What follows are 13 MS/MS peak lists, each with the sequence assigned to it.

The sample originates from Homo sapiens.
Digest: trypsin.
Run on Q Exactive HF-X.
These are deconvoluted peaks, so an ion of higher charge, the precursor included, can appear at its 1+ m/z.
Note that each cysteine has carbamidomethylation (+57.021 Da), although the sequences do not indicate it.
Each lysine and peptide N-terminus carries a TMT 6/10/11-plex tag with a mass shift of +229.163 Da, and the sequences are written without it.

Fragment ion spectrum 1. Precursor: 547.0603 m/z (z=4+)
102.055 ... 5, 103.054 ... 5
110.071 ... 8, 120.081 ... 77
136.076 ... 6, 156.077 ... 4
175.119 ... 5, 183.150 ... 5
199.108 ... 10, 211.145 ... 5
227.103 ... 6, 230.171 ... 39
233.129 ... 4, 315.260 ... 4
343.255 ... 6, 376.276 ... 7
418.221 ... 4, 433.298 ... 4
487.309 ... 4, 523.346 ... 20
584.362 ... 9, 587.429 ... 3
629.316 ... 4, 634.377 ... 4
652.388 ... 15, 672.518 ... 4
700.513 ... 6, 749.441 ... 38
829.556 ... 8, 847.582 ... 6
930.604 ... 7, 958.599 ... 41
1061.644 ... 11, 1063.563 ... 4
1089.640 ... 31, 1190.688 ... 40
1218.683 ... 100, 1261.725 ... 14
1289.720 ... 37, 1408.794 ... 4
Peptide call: IKEEMEAFPEKF
Certainty: near certain
Error: +0.5 ppm; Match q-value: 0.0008; Protein's organism: Homo sapiens
Marked peaks:
b6: 1218.683
F immonium: 120.081
b4: 958.599
a6: 1190.688
tag ion: 230.171
y4: 749.441
b7: 1289.720
b5: 1089.640
y2: 523.346
y3: 652.388
a7: 1261.725
a5: 1061.644
internal PE-CO: 199.108
internal PEK: 584.362
b3: 829.556
a4: 930.604
internal PE: 227.103
b1: 343.255
b2: 700.513
E immonium: 102.055
internal KE: 487.309
a2: 672.518
a1: 315.260
y3-H2O: 634.377

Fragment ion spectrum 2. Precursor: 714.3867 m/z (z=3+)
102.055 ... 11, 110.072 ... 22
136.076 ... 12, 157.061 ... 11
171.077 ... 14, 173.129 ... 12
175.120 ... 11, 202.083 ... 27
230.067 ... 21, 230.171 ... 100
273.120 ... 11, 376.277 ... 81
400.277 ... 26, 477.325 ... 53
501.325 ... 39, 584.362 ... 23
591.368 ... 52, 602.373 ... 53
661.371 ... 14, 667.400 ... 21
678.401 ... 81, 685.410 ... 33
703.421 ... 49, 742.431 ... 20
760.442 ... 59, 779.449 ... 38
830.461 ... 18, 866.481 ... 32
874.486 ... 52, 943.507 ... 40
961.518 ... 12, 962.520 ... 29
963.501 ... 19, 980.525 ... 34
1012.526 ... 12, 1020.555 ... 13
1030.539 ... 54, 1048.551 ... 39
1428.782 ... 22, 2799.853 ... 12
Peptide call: GLTTTGNSSLNSTSNTK
Certainty: near certain
Error: +0.2 ppm; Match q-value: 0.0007; Protein's organism: Homo sapiens
Marked peaks:
tag ion: 230.171
y1: 376.277
y4: 678.401
b6: 760.442
b9-H2O: 1030.539
y2: 477.325
b4: 602.373
b7: 874.486
y3: 591.368
b5: 703.421
b8-H2O: 943.507
b9: 1048.551
b3: 501.325
y5: 779.449
y7: 980.525
b5-H2O: 685.410
y6: 866.481
y7-H2O: 962.520
internal NS: 202.083
b2: 400.277
b4-H2O: 584.362
b6-H2O: 742.431
y7-NH3: 963.501
y4-NH3: 661.371
a9: 1020.555
b8: 961.518
internal TGN: 273.120

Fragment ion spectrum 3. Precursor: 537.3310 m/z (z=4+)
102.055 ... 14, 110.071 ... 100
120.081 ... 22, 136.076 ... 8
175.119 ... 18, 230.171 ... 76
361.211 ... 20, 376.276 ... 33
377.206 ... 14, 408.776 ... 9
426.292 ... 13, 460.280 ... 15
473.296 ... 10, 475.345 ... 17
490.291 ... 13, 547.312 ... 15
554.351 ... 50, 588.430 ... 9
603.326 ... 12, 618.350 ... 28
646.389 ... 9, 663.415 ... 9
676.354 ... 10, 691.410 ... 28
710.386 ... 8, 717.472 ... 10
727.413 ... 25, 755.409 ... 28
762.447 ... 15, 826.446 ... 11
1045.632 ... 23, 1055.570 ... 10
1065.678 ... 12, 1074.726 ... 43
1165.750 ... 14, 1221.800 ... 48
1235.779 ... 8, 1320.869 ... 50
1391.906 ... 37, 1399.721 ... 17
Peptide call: M[Oxidation]IQHAVFKELVK
Certainty: near certain
Error: -0.2 ppm; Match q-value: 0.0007; Protein's organism: Homo sapiens
Marked peaks:
H immonium: 110.071
tag ion: 230.171
y7: 1320.869
b3-CH4SO: 554.351
y6: 1221.800
y5: 1074.726
y8: 1391.906
y1: 376.276
b4-CH4SO: 691.410
b3: 618.350
b4: 755.409
a4: 727.413
F immonium: 120.081
y2: 475.345
b5-CH4SO: 762.447
E immonium: 102.055
b1: 377.206
b2-CH4SO: 426.292
b2: 490.291
b5: 826.446
y4: 717.472
y3: 588.430

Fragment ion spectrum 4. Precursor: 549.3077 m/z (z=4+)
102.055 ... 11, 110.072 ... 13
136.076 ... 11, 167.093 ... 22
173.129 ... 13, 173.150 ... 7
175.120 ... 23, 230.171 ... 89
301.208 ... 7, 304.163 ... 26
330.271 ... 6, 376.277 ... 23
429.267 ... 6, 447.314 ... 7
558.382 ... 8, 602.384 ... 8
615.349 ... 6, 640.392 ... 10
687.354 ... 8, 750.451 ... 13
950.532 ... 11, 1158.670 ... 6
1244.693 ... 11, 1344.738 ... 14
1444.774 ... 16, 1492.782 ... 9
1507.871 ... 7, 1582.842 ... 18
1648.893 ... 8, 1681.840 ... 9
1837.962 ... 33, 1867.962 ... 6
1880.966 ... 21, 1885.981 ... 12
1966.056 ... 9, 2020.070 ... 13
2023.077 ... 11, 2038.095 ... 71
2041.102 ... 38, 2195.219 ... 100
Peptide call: AQEEAKEAEMSRK
Certainty: near certain
Error: -0.7 ppm; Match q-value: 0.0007; Protein's organism: Homo sapiens
Marked peaks:
tag ion: 230.171
y1: 376.277
b9: 1444.774
y4: 750.451
y6: 950.532
b7: 1244.693
E immonium: 102.055
y3-NH3: 602.384
b4: 687.354
y9: 1507.871
b1: 301.208
b2: 429.267

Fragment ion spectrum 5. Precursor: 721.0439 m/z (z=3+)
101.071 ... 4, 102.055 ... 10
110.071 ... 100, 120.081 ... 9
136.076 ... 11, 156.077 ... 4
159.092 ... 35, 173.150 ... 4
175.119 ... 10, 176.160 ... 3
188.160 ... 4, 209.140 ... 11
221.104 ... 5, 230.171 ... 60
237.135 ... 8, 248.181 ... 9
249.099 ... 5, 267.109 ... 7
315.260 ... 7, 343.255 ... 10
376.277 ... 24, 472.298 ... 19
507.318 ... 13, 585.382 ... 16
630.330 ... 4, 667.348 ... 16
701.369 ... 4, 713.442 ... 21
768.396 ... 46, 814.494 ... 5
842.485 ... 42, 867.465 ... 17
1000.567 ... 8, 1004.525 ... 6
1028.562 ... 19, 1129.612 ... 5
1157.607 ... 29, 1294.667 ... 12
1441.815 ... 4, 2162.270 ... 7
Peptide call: IELQEWEHVTCMK
Certainty: near certain
Error: -0.7 ppm; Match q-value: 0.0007; Protein's organism: Homo sapiens
Marked peaks:
H immonium: 110.071
tag ion: 230.171
y4: 768.396
b5: 842.485
W immonium: 159.092
b7: 1157.607
y1: 376.277
b4: 713.442
b6: 1028.562
b2: 472.298
y5: 867.465
y3: 667.348
b3: 585.382
y2: 507.318
b8: 1294.667
internal HV-CO: 209.140
b1: 343.255
E immonium: 102.055
internal HV: 237.135
a6: 1000.567
internal EH: 267.109
a1: 315.260
y6: 1004.525
a7: 1129.612
internal EH-H2O: 249.099
a5: 814.494
Q immonium: 101.071

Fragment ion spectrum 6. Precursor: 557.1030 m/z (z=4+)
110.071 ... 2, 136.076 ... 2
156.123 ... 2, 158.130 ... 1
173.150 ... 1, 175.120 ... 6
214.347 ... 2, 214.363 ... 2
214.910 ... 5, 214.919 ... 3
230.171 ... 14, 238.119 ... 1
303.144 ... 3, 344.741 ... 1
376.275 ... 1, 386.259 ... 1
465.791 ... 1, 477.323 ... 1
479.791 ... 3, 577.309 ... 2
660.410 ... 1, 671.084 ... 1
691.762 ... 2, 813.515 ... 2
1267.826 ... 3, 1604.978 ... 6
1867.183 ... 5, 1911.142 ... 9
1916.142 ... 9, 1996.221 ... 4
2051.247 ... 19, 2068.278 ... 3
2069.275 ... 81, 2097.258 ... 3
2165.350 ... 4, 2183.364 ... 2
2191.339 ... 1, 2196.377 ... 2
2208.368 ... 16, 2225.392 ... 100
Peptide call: EKNQPKPSPKR
Certainty: very likely
Error: +0.1 ppm; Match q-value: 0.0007; Protein's organism: Homo sapiens
Marked peaks:
precursor: 2225.392
tag ion: 230.171
y1: 175.120
y10: 1867.183
y7: 1267.826
b4^2: 479.791
y5: 813.515

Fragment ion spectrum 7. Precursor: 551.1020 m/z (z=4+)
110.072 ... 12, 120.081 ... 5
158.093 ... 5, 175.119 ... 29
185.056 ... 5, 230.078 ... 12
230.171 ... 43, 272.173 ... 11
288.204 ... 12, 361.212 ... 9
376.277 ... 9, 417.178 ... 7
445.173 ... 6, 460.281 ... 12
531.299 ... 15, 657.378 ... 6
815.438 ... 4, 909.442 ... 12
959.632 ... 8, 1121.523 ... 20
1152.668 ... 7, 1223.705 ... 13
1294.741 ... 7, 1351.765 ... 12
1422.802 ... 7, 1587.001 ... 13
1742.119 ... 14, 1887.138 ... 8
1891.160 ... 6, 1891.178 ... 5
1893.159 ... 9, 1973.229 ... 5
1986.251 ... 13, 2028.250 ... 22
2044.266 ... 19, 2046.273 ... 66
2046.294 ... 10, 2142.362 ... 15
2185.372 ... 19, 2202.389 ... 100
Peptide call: MVPISKQPKEK
Certainty: very likely
Error: +0.0 ppm; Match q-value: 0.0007
Marked peaks:
tag ion: 230.171
y9: 1742.119
b2: 460.281
b1: 361.212
y1: 376.277
y4: 959.632

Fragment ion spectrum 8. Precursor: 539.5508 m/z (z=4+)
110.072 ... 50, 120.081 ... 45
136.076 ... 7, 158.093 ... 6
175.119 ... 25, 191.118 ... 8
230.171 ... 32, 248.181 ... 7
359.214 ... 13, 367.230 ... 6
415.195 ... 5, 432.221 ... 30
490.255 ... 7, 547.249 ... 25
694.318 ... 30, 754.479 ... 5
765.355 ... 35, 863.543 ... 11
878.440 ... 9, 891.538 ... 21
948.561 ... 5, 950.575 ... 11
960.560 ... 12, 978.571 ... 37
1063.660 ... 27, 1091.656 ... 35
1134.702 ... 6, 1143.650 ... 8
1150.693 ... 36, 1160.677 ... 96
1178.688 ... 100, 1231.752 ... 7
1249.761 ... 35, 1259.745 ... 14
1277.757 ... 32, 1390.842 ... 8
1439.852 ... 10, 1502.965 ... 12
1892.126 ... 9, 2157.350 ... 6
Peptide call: SARPLHSLSVLAFDQER
Certainty: near certain
Error: -0.3 ppm; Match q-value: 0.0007; Protein's organism: Homo sapiens
Marked peaks:
b9: 1178.688
b9-H2O: 1160.677
H immonium: 110.072
F immonium: 120.081
b7: 978.571
a9: 1150.693
b8: 1091.656
a10: 1249.761
y6: 765.355
b10: 1277.757
tag ion: 230.171
y5: 694.318
y3: 432.221
a8: 1063.660
y1: 175.119
y4: 547.249
b6: 891.538
b10-H2O: 1259.745
b7-H2O: 960.560
a7: 950.575
a6: 863.543
y7: 878.440
b11: 1390.842
y1-NH3: 158.093
y3-NH3: 415.195
b5: 754.479

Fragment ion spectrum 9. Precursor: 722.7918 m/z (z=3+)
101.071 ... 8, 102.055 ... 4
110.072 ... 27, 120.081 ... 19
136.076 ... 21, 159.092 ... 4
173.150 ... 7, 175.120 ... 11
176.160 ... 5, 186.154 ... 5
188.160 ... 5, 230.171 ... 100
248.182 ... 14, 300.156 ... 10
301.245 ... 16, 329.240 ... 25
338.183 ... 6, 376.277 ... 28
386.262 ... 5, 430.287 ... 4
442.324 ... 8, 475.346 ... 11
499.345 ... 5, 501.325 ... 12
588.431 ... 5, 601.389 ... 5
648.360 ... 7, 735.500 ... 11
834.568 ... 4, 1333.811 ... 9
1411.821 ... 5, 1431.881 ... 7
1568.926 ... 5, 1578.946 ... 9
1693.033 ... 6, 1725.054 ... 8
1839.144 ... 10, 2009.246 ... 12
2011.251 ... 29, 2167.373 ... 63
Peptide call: VLGQGSFGKVFLVK
Certainty: near certain
Error: -0.4 ppm; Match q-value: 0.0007; Protein's organism: Homo sapiens
Marked peaks:
tag ion: 230.171
y1: 376.277
b1: 329.240
F immonium: 120.081
a1: 301.245
y2: 475.346
y4: 735.500
b11: 1578.946
b2: 442.324
y12: 1725.054
Q immonium: 101.071
b10: 1431.881
b3: 499.345
y3: 588.431
y5: 834.568

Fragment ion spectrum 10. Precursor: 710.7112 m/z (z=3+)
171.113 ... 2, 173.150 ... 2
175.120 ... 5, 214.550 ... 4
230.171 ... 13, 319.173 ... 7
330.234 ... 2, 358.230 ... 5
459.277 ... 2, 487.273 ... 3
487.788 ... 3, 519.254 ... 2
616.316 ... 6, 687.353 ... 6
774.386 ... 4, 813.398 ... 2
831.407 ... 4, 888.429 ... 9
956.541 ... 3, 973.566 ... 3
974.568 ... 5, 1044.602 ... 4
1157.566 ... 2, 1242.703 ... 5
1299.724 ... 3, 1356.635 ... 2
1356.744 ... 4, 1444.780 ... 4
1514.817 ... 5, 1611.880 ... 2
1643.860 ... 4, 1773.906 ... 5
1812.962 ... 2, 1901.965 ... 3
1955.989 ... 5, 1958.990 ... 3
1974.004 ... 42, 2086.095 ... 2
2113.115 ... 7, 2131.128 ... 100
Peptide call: QEEASGGPTAPKAESGR
Certainty: near certain
Error: -0.0 ppm; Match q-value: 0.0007; Protein's organism: Homo sapiens
Marked peaks:
tag ion: 230.171
b7: 888.429
y3: 319.173
b4: 687.353
b3: 616.316
y1: 175.120
b1: 358.230
y10: 1242.703
y14: 1514.817
y8: 1044.602
y12: 1356.744
b6: 831.407
y15: 1643.860
b5: 774.386
y7-NH3: 956.541
y7: 973.566
y11: 1299.724
b2: 487.273
y5: 519.254
a1: 330.234
b12: 1611.880
b10: 1157.566
a2: 459.277
b6-H2O: 813.398

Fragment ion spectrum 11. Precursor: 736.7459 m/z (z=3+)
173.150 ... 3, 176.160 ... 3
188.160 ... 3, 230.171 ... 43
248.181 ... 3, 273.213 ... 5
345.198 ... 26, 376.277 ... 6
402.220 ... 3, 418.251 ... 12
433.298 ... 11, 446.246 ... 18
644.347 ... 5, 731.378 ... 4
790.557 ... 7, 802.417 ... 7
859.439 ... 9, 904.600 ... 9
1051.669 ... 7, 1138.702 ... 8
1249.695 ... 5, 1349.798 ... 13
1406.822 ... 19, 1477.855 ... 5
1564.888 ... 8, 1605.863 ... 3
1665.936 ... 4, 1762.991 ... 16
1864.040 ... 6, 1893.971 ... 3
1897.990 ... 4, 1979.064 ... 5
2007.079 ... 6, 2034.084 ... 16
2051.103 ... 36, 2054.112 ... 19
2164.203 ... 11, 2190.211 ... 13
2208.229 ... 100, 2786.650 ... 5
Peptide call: DTPTSAGPNSFNKGK
Certainty: near certain
Error: +0.2 ppm; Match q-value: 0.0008; Protein's organism: Homo sapiens
Marked peaks:
precursor: 2208.229
tag ion: 230.171
b1: 345.198
y9: 1406.822
b2: 446.246
y13: 1762.991
y8: 1349.798
a2: 418.251
y2: 433.298
y4: 904.600
b7: 859.439
y6: 1138.702
y11: 1564.888
y5: 1051.669
b6: 802.417
y3: 790.557
y14: 1864.040
y1: 376.277
y10: 1477.855
b4: 644.347
y12: 1665.936
b5: 731.378

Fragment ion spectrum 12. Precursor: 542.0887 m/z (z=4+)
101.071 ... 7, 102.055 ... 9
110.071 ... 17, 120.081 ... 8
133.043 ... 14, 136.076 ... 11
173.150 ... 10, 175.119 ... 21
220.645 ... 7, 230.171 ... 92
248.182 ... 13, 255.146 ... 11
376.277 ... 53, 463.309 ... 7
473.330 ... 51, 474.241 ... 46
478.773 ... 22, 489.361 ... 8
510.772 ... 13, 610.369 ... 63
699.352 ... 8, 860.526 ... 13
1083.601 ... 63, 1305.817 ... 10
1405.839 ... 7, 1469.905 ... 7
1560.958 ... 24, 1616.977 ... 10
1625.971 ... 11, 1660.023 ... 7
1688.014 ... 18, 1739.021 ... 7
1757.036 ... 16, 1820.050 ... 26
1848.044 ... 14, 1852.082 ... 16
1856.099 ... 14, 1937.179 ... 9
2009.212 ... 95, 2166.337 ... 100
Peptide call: SAKDKETASAIK
Certainty: very likely
Error: +0.8 ppm; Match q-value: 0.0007; Protein's organism: Homo sapiens
Marked peaks:
tag ion: 230.171
y1: 376.277
b4: 860.526
y8: 1305.817
E immonium: 102.055
y2: 489.361

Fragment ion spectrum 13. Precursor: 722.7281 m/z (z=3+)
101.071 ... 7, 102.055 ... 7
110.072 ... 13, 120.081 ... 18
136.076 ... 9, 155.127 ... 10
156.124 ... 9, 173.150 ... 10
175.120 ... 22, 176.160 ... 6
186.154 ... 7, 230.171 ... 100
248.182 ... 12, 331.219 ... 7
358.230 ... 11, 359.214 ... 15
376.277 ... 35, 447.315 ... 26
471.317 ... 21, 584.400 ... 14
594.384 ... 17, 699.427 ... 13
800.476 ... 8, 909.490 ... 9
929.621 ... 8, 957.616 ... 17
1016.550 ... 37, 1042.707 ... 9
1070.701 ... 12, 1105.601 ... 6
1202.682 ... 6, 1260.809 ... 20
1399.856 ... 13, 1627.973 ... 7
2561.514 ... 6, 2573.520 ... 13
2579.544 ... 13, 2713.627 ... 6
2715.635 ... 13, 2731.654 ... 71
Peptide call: QLLDTTDIQGEEFAK
Certainty: near certain
Error: +0.1 ppm; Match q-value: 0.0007; Protein's organism: Homo sapiens
Marked peaks:
tag ion: 230.171
b7: 1016.550
y1: 376.277
y2: 447.315
b2: 471.317
F immonium: 120.081
y3: 594.384
b3: 584.400
b4: 699.427
b1: 358.230
y6: 909.490
b5: 800.476
Q immonium: 101.071
E immonium: 102.055